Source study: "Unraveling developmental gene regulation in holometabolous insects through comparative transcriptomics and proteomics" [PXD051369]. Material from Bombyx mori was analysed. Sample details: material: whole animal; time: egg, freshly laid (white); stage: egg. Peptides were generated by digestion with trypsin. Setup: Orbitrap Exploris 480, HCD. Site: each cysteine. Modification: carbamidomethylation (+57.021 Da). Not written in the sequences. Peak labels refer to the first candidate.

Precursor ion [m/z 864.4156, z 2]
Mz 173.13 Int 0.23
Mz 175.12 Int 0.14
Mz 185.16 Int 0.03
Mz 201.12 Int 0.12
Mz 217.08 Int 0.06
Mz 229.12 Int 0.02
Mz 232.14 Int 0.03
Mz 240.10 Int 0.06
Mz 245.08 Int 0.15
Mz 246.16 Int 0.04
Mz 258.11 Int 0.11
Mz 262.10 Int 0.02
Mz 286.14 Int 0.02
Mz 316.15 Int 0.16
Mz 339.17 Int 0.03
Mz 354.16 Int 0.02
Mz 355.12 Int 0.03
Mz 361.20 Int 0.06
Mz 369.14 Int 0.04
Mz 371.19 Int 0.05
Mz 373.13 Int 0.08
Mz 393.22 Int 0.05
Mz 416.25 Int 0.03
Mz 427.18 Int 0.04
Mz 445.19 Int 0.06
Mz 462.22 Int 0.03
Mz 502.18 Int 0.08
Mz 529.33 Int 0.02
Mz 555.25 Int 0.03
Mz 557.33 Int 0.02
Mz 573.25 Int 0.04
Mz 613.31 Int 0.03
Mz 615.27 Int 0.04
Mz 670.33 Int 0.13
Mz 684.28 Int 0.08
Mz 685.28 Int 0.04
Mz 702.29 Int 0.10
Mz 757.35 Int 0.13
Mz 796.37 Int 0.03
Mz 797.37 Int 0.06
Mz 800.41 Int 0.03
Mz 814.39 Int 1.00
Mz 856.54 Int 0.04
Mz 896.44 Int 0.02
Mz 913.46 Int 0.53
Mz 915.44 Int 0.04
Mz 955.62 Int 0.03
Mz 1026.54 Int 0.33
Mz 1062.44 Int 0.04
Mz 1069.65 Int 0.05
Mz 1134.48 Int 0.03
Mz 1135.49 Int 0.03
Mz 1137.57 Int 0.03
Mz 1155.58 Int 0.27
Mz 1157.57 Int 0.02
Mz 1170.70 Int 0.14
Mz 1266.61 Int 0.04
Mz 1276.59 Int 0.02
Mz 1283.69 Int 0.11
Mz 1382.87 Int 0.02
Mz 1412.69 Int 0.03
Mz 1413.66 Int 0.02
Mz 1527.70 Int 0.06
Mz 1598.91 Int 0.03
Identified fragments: [(175.12, "y1 +R"), (246.16, "y2 +A"), (393.22, "y3 +F"), (613.31, "y5 +GY"), (670.33, "y6 +G"), (757.35, "y7 +S"), (814.39, "y8 +G"), (913.46, "y9 +V"), (1026.54, "y10 +L"), (1155.58, "y11 +E"), (1412.69, "y13 +EQ"), (1527.70, "y14 +D"), (201.12, "b2 +SL"), (316.15, "b3 +D"), (445.19, "b4 +E"), (573.25, "b5 +Q"), (702.29, "b6 +E"), (796.37, "y8-H2O"), (1137.57, "y11-H2O"), (1266.61, "y12-NH3"), (427.18, "b4-H2O"), (555.25, "b5-H2O"), (684.28, "b6-H2O"), (685.28, "b6-NH3"), (797.37, "b7-H2O"), (896.44, "b8-H2O"), (173.13, "a2"), (217.08, "DE-CO internal"), (229.12, "LD internal"), (240.10, "EQ-H2O internal"), (245.08, "DE internal"), (258.11, "EQ internal"), (355.12, "DEQ-H2O internal"), (371.19, "QEL internal"), (373.13, "DEQ internal"), (502.18, "DEQE internal")]
Top candidate: SLDEQELVGSGGYFAR
Conf.: 0.99
Molecular formula: C75H114N20O27
Theoretical neutral mass: 1726.8162 Da
Bond coverage: 13 of 15
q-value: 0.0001
Organism: Bombyx mori
Neutral mass: 1726.817 Da